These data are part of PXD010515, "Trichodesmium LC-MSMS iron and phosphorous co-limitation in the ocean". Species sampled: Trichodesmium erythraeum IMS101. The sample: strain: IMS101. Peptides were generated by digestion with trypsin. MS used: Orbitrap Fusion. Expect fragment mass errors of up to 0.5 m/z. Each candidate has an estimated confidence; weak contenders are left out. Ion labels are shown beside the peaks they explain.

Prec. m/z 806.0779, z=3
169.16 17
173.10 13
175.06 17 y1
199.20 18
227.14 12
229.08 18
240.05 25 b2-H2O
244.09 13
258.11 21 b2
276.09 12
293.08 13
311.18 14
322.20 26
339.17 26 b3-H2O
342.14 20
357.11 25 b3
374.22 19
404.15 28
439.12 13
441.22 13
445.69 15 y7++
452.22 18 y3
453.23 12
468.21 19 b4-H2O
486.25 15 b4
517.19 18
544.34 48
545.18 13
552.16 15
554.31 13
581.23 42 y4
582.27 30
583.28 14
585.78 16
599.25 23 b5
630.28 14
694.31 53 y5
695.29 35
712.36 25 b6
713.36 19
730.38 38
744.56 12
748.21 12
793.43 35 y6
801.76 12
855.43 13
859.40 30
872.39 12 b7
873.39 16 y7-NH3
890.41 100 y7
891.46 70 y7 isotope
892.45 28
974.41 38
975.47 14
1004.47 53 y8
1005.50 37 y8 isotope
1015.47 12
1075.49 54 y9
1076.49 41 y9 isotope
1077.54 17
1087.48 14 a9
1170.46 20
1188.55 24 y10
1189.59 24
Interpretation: EQVELIC[Carbamidomethyl]DQLLANPVIENYR, very strong
Chemical formula: C105H170N28O35S
Calculated monoisotopic mass: 2415.2104 Da
Mass error: +0.6 ppm
Intensity explained: 50%
Backbone bonds with an ion: 15 of 19
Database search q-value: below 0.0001
Protein: Phosphoribosylformylglycinamidine synthase subunit PurS (purS, Q113W7)
Location: 60-79
Protein's organism: Trichodesmium erythraeum
Neutral mass: 2415.212 Da